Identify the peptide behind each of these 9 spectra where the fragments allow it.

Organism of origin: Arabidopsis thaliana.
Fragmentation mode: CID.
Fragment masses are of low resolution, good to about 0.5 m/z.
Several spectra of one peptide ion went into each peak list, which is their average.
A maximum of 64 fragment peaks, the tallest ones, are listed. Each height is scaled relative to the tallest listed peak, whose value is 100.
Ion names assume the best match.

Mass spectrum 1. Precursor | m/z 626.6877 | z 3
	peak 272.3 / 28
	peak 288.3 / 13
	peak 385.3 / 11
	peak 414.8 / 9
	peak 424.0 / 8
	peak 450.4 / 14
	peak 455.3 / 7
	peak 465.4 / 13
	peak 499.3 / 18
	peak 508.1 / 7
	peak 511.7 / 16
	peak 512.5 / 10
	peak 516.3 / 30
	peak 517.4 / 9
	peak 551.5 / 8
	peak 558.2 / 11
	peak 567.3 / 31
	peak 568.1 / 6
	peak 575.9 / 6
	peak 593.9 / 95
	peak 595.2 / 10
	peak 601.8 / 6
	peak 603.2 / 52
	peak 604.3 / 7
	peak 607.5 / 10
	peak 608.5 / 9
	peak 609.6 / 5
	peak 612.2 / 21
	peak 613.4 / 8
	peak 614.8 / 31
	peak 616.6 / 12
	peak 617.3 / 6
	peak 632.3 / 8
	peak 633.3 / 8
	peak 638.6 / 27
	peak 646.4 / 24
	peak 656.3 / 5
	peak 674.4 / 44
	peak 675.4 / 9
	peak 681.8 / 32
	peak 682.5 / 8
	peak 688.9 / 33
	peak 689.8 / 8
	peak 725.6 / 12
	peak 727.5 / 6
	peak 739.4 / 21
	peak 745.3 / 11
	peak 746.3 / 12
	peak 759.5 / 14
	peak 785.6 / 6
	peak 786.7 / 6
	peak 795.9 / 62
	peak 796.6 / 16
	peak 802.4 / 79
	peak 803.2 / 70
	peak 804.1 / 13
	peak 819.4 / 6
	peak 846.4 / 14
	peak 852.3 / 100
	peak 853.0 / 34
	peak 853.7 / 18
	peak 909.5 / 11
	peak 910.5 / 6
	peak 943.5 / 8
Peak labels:
516.3: y4
674.4: y6 +AS
745.3: y7 +A
617.3: y12^2
646.4: b3 +(itraq8)-DLI
759.5: b4 +L
567.3: b8^2
638.6: b10^2 +AA
681.8: b11^2 +S
739.4: b12^2 +D
795.9: b13^2 +L
852.3: b14^2 +I
499.3: y4-NH3
656.3: y6-H2O
593.9: b9-H2O^2
424.0: y8^2 or b5^2
603.2: y5 or b9^2
846.4: y8 or b5
517.4: y4 M+1
675.4: y6 M+1
Best candidate: (itraq8)-DLILSADTAASDLIR [99%]
Elemental formula: C74[13C]7H140N21[15N]O28

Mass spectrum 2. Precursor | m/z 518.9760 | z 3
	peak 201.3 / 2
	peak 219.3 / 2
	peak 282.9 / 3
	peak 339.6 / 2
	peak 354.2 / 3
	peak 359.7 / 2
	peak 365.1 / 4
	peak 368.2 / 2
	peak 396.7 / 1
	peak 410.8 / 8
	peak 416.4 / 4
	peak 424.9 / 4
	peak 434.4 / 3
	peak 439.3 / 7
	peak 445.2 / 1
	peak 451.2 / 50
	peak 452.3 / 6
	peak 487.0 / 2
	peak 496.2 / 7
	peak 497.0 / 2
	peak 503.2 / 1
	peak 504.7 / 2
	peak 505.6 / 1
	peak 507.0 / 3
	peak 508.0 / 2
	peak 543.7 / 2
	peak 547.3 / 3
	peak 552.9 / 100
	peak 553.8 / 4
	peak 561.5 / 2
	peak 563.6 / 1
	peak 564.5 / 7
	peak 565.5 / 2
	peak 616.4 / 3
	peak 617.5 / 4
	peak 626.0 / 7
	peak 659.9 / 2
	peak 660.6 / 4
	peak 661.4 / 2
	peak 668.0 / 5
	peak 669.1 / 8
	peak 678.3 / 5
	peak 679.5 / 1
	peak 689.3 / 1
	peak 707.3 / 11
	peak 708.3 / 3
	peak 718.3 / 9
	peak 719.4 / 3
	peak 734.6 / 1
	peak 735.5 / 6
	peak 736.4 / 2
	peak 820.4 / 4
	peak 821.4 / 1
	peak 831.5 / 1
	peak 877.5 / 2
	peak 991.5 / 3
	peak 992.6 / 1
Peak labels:
451.2: y1 +K(itraq8)
564.5: y2 +L
282.9: y2^2
678.3: y3 +N
735.5: y4 +G
368.2: y4^2
424.9: y5^2 +L
707.3: b3 +(itraq8)-ELC(cam)
820.4: b4 +L
410.8: b4^2
877.5: b5 +G
439.3: b5^2
991.5: b6 +N
552.9: b7^2 +L
718.3: y4-NH3
452.3: y1 M+1
565.5: y2 M+1
708.3: b3 M+1
719.4: y4-NH3 M+1
736.4: y4 M+1
821.4: b4 M+1
992.6: b6 M+1
Best candidate: (itraq8)-ELC(cam)LGNLK(itraq8) [50%]; else (itraq8)-ELC(cam)IGNLK(itraq8) [50%]
I/L variants: identical fragment masses.

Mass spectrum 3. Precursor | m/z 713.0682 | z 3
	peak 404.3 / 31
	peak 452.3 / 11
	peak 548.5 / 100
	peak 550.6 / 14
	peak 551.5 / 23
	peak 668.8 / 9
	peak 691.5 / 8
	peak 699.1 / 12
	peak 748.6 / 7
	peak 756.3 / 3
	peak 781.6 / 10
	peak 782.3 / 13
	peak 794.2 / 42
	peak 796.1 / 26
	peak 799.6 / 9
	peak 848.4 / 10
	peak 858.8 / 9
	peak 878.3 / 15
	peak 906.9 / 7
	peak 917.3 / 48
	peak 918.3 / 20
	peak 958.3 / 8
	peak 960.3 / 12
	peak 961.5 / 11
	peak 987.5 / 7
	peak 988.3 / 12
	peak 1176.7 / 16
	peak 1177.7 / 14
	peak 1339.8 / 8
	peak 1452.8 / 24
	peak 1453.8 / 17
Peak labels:
548.5: y2 +PK(itraq8)
794.2: y11^2
404.3: b1 +(itraq8)-V
551.5: b2 +F
1176.7: b8
1339.8: b9 +Y
1452.8: b10 +L
781.6: y4-NH3
1177.7: b8 M+1
1453.8: b10 M+1
Best candidate: (itraq8)-VFPN(deam)GEVQYLHPK(itraq8) [60%]; else (itraq8)-VFPNGEVQ(deam)YLHPK(itraq8) [40%]
The peaks do not settle the modification site.

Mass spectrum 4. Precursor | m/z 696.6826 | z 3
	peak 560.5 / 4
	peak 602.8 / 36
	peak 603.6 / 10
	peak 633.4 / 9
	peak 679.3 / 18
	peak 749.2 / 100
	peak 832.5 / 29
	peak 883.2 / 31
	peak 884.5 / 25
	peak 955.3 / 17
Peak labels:
884.5: y8
955.3: y9 +A
749.2: y15^2
602.8: b10^2
883.2: b16-H2O^2
Best candidate: (itraq8)-SSLAAEQAAAGSFDTAMR [60%]

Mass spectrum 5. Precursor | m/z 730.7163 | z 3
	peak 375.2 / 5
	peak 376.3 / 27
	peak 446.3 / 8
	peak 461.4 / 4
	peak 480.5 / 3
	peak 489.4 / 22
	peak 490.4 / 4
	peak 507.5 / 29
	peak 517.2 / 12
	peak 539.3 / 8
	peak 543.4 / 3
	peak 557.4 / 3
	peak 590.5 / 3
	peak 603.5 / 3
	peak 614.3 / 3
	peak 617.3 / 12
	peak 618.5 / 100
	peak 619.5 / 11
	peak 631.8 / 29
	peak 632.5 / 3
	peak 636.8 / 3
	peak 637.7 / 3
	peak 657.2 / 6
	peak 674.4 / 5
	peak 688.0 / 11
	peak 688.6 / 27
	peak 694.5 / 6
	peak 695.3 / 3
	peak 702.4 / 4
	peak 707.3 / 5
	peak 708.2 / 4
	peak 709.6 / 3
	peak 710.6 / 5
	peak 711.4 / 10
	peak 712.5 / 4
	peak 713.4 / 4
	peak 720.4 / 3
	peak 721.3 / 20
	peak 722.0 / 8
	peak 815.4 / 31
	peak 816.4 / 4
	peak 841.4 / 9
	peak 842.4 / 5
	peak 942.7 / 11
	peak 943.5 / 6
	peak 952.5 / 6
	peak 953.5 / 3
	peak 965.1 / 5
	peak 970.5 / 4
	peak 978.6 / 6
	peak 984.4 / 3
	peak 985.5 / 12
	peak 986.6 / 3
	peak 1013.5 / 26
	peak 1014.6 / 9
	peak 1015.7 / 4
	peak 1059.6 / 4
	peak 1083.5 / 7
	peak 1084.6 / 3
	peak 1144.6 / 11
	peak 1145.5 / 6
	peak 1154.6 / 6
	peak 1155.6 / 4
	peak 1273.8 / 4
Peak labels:
815.4: y7
985.5: y9 +GL
557.4: y10^2 +Q
978.6: b6
539.3: b7^2 +V
603.5: b8^2 +Q
631.8: b9^2 +G
688.6: b10^2 +L
965.1: b15^2
1059.6: b7-H2O
816.4: y7 M+1
986.6: y9 M+1
Best candidate: (itraq8)-N(deam)GDWSIVQGLPIDEVSR [90%]
Elemental formula: C89[13C]7H152N25[15N]O32

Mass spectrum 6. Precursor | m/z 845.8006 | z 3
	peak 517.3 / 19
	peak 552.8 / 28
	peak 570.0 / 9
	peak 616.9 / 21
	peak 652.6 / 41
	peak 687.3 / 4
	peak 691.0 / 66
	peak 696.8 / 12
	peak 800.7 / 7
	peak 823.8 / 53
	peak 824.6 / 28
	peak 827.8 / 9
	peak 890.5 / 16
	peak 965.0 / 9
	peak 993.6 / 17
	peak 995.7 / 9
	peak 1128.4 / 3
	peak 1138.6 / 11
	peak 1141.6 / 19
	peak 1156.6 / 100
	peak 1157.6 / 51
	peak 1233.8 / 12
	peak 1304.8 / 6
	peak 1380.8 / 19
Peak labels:
1156.6: y12
652.6: y13^2 +F
995.7: y20^2
517.3: b8^2
552.8: b9^2 +A
616.9: b10^2 +Q
823.8: b14^2
1138.6: y12-H2O
570.0: y12-H2O^2
1157.6: y12 M+1
Best candidate: (itraq8)-AAVTPAFAAQFPGLN(deam)GLGLSTAR [40%]; else (itraq8)-AAVTPAFAAQ(deam)FPGLNGLGLSTAR [20%]
The peaks do not settle the modification site.

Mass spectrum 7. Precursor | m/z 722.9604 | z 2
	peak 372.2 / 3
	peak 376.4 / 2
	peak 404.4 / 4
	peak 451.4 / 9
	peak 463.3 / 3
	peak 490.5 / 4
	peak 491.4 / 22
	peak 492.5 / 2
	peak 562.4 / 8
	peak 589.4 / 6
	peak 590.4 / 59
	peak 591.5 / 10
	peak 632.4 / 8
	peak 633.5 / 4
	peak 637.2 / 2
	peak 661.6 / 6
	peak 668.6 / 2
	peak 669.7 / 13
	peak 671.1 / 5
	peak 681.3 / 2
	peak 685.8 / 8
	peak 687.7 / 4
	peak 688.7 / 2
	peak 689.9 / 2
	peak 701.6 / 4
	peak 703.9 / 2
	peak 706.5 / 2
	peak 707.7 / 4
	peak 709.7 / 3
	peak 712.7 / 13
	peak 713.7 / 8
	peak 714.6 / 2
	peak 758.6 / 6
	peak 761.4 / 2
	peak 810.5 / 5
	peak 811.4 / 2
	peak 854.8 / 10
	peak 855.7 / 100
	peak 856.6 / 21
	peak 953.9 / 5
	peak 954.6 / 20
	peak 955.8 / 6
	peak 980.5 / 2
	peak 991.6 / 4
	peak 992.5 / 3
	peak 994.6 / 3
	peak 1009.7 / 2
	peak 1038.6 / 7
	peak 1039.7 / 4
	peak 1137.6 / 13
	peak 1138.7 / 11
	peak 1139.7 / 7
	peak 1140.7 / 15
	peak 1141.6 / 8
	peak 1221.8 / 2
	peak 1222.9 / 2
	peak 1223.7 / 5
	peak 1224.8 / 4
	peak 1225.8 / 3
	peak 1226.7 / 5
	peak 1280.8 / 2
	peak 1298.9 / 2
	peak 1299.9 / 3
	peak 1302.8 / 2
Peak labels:
451.4: y1 +K(itraq8)
661.6: y3 +PI
758.6: y4 +P
855.7: y5 +P
954.6: y6 +V
491.4: b1 +(itraq8)-W
590.4: b2 +V
994.6: b6
463.3: a1
562.4: a2
492.5: b1 M+1
591.5: b2 M+1
856.6: y5 M+1
955.8: y6 M+1
Best candidate: (itraq8)-WVPPPIK(itraq8) [95%]
Elemental formula: C57[13C]14H113N15[15N]2O14

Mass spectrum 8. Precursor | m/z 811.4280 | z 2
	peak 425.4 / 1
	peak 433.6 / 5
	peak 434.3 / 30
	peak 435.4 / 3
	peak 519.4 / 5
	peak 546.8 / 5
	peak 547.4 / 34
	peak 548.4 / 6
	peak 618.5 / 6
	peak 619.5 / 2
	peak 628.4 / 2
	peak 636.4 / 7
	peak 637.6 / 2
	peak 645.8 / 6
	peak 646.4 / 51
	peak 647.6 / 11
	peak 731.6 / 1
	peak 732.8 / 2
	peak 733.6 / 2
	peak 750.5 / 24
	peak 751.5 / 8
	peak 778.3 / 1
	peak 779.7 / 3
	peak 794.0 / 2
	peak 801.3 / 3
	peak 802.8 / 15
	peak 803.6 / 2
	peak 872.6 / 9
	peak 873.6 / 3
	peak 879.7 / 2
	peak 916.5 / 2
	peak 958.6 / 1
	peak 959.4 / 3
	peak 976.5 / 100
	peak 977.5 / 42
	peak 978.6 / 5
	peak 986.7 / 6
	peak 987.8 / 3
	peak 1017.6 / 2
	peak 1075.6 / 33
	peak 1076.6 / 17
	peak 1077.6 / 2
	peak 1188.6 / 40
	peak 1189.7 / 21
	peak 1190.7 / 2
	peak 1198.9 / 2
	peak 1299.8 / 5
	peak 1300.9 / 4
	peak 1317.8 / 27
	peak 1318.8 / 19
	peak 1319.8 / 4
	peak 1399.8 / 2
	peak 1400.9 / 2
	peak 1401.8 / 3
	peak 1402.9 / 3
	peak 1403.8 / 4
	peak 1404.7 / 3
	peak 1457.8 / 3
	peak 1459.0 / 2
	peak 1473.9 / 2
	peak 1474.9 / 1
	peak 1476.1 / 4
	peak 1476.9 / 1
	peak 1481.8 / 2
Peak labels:
425.4: y3 +SYR
636.4: y5 +PN
750.5: y6 +N
976.5: y8 +PE
1075.6: y9 +V
1188.6: y10 +I
434.3: b1 +(itraq8)-E
547.4: b2 +I
646.4: b3 +V
872.6: b5 +PE
986.7: b6 +N
959.4: y8-NH3
519.4: a2
618.5: a3
802.8: prec-H2O^2
435.4: b1 M+1
548.4: b2 M+1
637.6: y5 M+1
647.6: b3 M+1
751.5: y6 M+1
873.6: b5 M+1
977.5: y8 M+1
987.8: b6 M+1
1076.6: y9 M+1
1189.7: y10 M+1
Best candidate: (itraq8)-EIVPENPNSYR [99%]
Elemental formula: C64[13C]7H112N19[15N]O23

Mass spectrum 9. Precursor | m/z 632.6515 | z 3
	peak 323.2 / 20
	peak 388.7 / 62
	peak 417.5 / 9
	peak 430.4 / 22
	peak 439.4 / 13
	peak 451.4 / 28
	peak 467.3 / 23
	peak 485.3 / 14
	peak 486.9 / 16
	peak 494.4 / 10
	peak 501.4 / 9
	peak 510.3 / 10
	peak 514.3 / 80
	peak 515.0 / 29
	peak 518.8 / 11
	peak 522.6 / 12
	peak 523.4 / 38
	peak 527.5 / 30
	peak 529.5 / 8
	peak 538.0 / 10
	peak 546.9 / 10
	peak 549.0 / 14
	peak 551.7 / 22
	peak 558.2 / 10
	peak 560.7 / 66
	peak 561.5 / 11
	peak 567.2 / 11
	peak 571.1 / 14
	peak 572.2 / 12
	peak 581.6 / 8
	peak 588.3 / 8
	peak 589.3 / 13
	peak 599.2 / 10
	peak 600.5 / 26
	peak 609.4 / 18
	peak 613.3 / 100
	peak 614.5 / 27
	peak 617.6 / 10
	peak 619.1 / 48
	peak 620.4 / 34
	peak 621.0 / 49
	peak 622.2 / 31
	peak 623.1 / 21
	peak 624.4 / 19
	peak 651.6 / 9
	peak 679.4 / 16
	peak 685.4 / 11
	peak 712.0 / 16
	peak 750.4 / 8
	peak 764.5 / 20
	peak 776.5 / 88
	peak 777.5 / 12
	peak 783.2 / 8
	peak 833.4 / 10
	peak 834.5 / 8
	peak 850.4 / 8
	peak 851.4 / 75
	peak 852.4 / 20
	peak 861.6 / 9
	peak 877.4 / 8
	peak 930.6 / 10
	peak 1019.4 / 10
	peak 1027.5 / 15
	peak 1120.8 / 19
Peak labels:
494.4: y4
679.4: y6 +GQ
776.5: y7 +P
388.7: y7^2
877.4: y8 +T
439.4: y8^2
523.4: y10^2 +PA
567.2: y11^2 +S
764.5: b4
851.4: b5 +S
1019.4: b7 +PA
510.3: b7^2
1120.8: b8 +T
560.7: b8^2
609.4: b9^2 +P
783.2: b12^2 +GQY
861.6: b14^2 +GV
833.4: b5-H2O
600.5: b9-H2O^2
930.6: b6-H2O or y9-H2O
777.5: y7 M+1
852.4: b5 M+1
Best candidate: (itraq8)-NTDESPATPGQYGVR [99%]
Elemental formula: C73[13C]7H126N23[15N]O29